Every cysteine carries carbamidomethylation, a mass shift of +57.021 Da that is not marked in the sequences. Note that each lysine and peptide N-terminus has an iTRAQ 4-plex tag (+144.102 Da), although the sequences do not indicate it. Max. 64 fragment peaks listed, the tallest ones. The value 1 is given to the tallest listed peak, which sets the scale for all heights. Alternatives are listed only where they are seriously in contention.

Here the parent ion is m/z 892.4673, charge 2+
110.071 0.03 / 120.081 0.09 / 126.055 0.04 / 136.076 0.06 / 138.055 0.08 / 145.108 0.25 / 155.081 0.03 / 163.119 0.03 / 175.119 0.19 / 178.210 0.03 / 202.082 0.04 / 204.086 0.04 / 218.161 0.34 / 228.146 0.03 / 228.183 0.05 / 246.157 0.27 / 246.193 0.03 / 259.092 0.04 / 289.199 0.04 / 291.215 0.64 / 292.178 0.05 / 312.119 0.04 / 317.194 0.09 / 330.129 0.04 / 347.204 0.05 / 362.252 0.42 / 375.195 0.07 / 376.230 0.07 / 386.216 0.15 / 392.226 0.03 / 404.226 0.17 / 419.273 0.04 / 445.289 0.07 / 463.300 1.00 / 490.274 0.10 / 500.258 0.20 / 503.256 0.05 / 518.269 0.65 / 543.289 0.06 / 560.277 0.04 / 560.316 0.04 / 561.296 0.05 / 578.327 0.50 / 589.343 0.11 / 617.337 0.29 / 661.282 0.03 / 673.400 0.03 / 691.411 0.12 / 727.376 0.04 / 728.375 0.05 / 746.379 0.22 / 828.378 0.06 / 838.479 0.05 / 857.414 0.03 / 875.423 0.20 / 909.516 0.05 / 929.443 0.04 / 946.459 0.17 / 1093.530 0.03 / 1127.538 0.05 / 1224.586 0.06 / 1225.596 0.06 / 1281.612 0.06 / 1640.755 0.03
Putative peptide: TASNVEEAFIN(+0.98)TAK (confidence 0.99)
Molecular formula: C72[13C]6H126N18[15N]2O27 | Monoisotopic mass: 1782.9243 Da | Matched intensity: 82% | Bonds covered: 13 of 13 | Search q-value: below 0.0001 | Species: Mus musculus | Neutral mass: 1782.920 Da | Order taken from the database: none
Peak annotations:
y3: 463.300
b4: 518.269
y1: 291.215
y4: 578.327
y2: 362.252
a1: 218.161
b5: 617.337
b1: 246.157
tag ion: 145.108
b6: 746.379
b7: 875.423
b4-H2O: 500.258
b3: 404.226
b8: 946.459
b3-H2O: 386.216
y5: 691.411
a5: 589.343
a4: 490.274
b2: 317.194
immonium F: 120.081
y3-H2O: 445.289
a3: 376.230
y4-NH3: 561.296
y6: 838.479
y7: 909.516
b6-H2O: 728.375
int EE: 259.092
int EEA: 330.129
int EEA-H2O: 312.119
a2: 289.199
y4-H2O: 560.316
int SN: 202.082
b7-H2O: 857.414
b9: 1093.530
y5-H2O: 673.400

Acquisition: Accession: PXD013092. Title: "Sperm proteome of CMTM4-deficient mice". Material from Mus musculus was analysed. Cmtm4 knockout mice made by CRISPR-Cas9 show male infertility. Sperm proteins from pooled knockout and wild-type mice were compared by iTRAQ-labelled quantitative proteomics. The sample: material: sperm; itraq mix: Cmtm4 knockout and wild type. Digest: trypsin. The instrument used was Q Exactive.